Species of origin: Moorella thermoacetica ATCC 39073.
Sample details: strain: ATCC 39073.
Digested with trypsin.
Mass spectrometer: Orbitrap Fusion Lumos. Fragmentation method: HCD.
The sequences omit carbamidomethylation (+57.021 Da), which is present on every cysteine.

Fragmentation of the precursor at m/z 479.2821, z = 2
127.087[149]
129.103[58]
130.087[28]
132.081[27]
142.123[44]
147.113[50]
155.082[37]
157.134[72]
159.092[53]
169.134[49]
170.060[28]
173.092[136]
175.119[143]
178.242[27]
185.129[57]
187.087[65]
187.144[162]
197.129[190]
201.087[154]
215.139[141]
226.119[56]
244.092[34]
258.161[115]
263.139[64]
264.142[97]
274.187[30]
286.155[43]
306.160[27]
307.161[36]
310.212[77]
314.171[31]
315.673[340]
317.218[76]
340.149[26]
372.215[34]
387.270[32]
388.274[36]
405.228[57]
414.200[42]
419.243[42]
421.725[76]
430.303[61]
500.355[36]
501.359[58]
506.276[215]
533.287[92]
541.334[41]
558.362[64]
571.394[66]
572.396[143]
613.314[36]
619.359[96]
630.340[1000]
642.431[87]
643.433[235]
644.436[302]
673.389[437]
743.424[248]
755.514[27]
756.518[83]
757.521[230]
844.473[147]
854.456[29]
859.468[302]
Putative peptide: LTLPQMVR (0.99)
Molecular formula: C42H76N12O11S
Error: +2.0 ppm
Matched intensity: 39%
Precursor neutral mass: 956.550 Da
Matched peaks:
127.087[149] ?
129.103[58] ?
130.087[28] ?
132.081[27] ?
142.123[44] ?
147.113[50] ?
155.082[37] ?
157.134[72] ?
159.092[53] ?
169.134[49] ?
170.060[28] ?
173.092[136] ?
175.119[143] y1+
178.242[27] ?
185.129[57] ?
187.087[65] ?
187.144[162] a2+
197.129[190] b2-H2O+
201.087[154] ?
215.139[141] b2+
226.119[56] ?
244.092[34] ?
258.161[115] ?
263.139[64] ?
264.142[97] ?
274.187[30] y2+
286.155[43] ?
306.160[27] ?
307.161[36] y5-NH3++
310.212[77] b3-H2O+
314.171[31] ?
315.673[340] y5++
317.218[76] ?
340.149[26] ?
372.215[34] y6++
387.270[32] ?
388.274[36] ?
405.228[57] y3+
414.200[42] ?
419.243[42] ?
421.725[76] ?
430.303[61] ?
500.355[36] ?
501.359[58] ?
506.276[215] ?
533.287[92] y4+
541.334[41] ?
558.362[64] ?
571.394[66] ?
572.396[143] ?
613.314[36] y5-NH3+
619.359[96] ?
630.340[1000] y5+
642.431[87] ?
643.433[235] ?
644.436[302] ?
673.389[437] ?
743.424[248] y6+
755.514[27] ?
756.518[83] ?
757.521[230] ?
844.473[147] y7+
854.456[29] ?
859.468[302] ?
Apparently also in the isolation window: AEIAAILVR [z=2] - b2+ 201.087, b3+ 314.171, y3+ 387.270, y4+ 500.355, y5+ 571.394, y6+ 642.431, y7+ 755.514